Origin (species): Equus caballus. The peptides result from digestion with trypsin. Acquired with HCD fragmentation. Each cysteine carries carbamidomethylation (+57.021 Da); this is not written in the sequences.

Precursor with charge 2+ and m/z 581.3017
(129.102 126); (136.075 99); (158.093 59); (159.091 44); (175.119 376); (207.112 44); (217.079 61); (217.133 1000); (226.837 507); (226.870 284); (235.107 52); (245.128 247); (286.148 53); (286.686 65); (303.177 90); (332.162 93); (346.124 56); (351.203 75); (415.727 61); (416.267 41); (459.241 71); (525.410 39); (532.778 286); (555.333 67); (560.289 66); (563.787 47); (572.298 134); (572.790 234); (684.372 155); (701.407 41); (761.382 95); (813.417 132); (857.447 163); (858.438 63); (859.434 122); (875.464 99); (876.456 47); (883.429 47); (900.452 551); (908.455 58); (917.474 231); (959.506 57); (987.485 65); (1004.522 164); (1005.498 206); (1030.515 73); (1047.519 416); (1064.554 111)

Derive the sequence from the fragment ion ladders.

The neutral mass of the precursor (m/z 581.3017, 2+) is 1160.589 Da.

From the C-terminus, the y series, with water plus one proton (19.018) as its origin:
y1 175.119: +156.101 = R
y2 303.177: +128.058 = Q
y? 701.407: +398.230 = residues not identified by this step
y? 917.474: +216.067 = a gap that may be D + T, or E + S (this step gives no order)
y? 1064.554: +147.080 = F
Taking the last y ion from MH+ leaves 97.04 = P

b ladder (N-terminus first), start = proton (1.007):
b2 245.128: +244.121 = a gap that may be F + P, or L/I + M (this step gives no order)
b3 332.162: +87.034 = S
b? 859.434: +527.272 = residues not identified by this step
b? 987.485: +128.051 = Q
MH+ minus water minus the last b ion: 156.10 = R

The complement of y 701.407 lies 129.03 from b 332.162: E

These singly charged ions give only part of the sequence: PFSE[398.230 Da]QR.

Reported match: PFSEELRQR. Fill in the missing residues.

- ELR: calculated 398.228, observed 398.230
The whole peptide comes to 1160.594 Da, against 1160.589 measured.

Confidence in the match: high
Interpreted peaks:
- a2, 217.133
- y7-NH3, 900.452
- y8-NH3, 1047.519
- y1, 175.119
- y8(2+), 532.778
- b2, 245.128
- parent-NH3(2+), 572.790
- y7, 917.474
- y5-NH3, 684.372
- parent-H2O(2+), 572.298
- y6-NH3, 813.417
- b7, 859.434
- y8, 1064.554
- b3, 332.162
- y2, 303.177
- y5(2+), 351.203
- y7(2+), 459.241
- y4-NH3, 555.333
- b8, 987.485
- y4(2+), 286.686
- y6(2+), 415.727
- y1-NH3, 158.093
- int SEE, 346.124
- y2-NH3, 286.148
- int FS, 235.107
- int FS-CO, 207.112
- y5, 701.407